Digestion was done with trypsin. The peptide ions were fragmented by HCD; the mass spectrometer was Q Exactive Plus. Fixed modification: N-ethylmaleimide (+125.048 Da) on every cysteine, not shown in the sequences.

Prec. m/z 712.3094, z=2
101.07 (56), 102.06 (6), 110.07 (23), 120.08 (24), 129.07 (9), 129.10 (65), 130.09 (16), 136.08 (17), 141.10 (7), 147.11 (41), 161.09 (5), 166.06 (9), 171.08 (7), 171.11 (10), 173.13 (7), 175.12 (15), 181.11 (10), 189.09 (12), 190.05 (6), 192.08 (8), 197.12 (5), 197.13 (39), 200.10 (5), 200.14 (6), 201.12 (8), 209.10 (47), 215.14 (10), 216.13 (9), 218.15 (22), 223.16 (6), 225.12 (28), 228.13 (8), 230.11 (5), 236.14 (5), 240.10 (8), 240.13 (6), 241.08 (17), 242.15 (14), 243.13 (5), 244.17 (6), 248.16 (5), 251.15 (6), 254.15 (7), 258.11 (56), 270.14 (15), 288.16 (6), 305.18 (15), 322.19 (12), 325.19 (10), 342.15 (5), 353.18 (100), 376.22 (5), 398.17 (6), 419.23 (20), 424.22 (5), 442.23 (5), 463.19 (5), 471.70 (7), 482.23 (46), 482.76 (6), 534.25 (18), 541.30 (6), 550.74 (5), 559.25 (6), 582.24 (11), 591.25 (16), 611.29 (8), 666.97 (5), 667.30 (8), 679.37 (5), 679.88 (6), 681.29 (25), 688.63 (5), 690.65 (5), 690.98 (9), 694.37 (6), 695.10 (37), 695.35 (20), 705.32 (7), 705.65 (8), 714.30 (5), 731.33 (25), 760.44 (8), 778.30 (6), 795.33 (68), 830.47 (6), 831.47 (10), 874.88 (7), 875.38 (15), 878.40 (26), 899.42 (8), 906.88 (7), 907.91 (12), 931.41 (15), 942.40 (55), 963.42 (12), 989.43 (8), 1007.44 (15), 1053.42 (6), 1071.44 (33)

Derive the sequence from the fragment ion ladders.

The precursor has m/z 712.3094 and charge 2+, which gives a neutral mass of 1422.604 Da.

y-ion series, C-terminus onward, starting at 19.018 (water plus a proton):
y1 147.11: +128.09 = K
y2 218.15: +71.04 = A
y3 305.18: +87.03 = S
y4 419.23: +114.05 = N
y5 534.25: +115.02 = D
y6 681.29: +147.04 = M(+15.99)
y7 795.33: +114.04 = N
y8 942.40: +147.07 = F
y9 1071.44: +129.04 = E
Interval from the last y ion to the full peptide (MH+): 352.17 = a stretch of undetermined residues

b series, N-terminal residue first, counted from a proton (1.007):
b ion 225.12: +224.11 = a stretch of undetermined residues
b ion 353.18: +128.06 = Q
b ion 482.23: +129.05 = E

Partial sequence: {224.11}QEFNM[Oxidation]DNSAK.

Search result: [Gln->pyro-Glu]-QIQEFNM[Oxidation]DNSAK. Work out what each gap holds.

[Gln->pyro-Glu]-QI weighs 224.116, for the gap of 224.11.
Total: 1422.609 Da calculated, 1422.604 Da from the precursor.

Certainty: 0.99
Fragment annotation: [(101.07, "imm Q"), (102.06, "imm E"), (120.08, "imm F"), (129.10, "y1-H2O"), (130.09, "y1-NH3"), (147.11, "y1"), (197.13, "a2"), (200.14, "y2-H2O"), (201.12, "y2-NH3"), (218.15, "y2"), (225.12, "b2"), (230.11, "internal-QE-CO"), (240.10, "internal-QE-H2O"), (242.15, "internal-IQ"), (258.11, "internal-QE"), (288.16, "y3-NH3"), (305.18, "y3"), (325.19, "a3"), (353.18, "b3"), (398.17, "y7²⁺"), (419.23, "y4"), (463.19, "y8-NH3²⁺"), (471.70, "y8²⁺"), (482.23, "b4"), (534.25, "y5"), (591.25, "y10-H2O²⁺"), (611.29, "b5-H2O"), (681.29, "y6"), (731.33, "y7-CH4SO"), (778.30, "y7-NH3"), (795.33, "y7"), (878.40, "y8-CH4SO"), (942.40, "y8"), (1007.44, "y9-CH4SO"), (1053.42, "y9-H2O"), (1071.44, "y9")]